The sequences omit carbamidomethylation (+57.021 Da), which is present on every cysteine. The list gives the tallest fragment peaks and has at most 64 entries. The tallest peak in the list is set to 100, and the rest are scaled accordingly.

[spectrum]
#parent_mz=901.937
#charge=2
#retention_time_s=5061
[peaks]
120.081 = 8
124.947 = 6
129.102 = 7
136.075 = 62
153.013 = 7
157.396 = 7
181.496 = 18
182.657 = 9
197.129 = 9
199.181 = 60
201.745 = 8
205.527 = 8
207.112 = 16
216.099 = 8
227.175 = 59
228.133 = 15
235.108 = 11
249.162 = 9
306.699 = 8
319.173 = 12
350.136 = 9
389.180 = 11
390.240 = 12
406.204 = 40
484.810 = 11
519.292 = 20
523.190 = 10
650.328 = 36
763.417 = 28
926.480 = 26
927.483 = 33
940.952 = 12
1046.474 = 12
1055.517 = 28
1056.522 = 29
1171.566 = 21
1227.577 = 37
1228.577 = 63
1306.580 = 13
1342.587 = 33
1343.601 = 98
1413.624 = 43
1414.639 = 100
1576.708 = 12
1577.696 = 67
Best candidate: LLYADGDEYLMISGSR
Probability: 99%
Modified residues: none
Elemental formula: C79H123N19O27S
Theoretical neutral mass: 1801.8557 Da
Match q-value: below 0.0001
Protein match: Transmembrane protein (TGME49_246580, A0A125YJ87)
Position in protein: 129-144
Taxon: Toxoplasma gondii
Residues the ladder does not order: G6-D7, G14-R16
Ion assignments:
136.08,imm. Y
199.18,a2
227.18,b2
1413.62,y13
406.20,y4
1227.58,y11
650.33,y6
1342.59,y12
1056.52,y9 isotope
763.42,y7
1055.52,y9
926.48,y8
519.29,y5
207.11,int. YA-CO
1576.71,y14
319.17,y3
390.24,b3
235.11,int. YA
389.18,y4-NH3
350.14,int. YAD

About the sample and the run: Organism of origin: Toxoplasma gondii ME49. Recorded for this sample: strain: ME49; extract: in-gel tryptic digest. Digest: trypsin. Data acquired on Orbitrap Eclipse.